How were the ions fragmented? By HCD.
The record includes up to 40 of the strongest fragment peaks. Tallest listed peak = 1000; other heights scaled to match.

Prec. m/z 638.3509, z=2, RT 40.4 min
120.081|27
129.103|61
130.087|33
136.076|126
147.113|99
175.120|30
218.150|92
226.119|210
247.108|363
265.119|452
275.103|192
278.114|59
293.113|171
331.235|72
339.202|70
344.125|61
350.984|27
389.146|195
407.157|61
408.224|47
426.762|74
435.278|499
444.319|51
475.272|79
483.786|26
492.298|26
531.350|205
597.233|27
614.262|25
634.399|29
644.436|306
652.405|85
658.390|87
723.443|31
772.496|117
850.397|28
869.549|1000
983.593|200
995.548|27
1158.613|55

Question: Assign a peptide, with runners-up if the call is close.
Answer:
1. EYNPQLSLLAK - 99%

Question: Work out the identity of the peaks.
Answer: y1-H2O 129.103, y1-NH3 130.087, immonium Y 136.076, y1 147.113, y2 218.150, PQ internal 226.119, a2 265.119, b2-H2O 275.103, YN internal 278.114, b2 293.113, y3 331.235, PQL internal 339.202, b3-H2O 389.146, b3 407.157, y8-NH3++ 426.762, y8++ 435.278, y4 444.319, y9-NH3++ 483.786, y9++ 492.298, y5 531.350, b5-H2O 614.262, y6 644.436, PQLSLL internal 652.405, y7 772.496, y8 869.549, y9 983.593

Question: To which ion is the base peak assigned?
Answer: The annotation at m/z 869.549 is y8, which stands for the last 8 residues (PQLSLLAK), charge 1+.

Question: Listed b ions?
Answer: b2 and b3.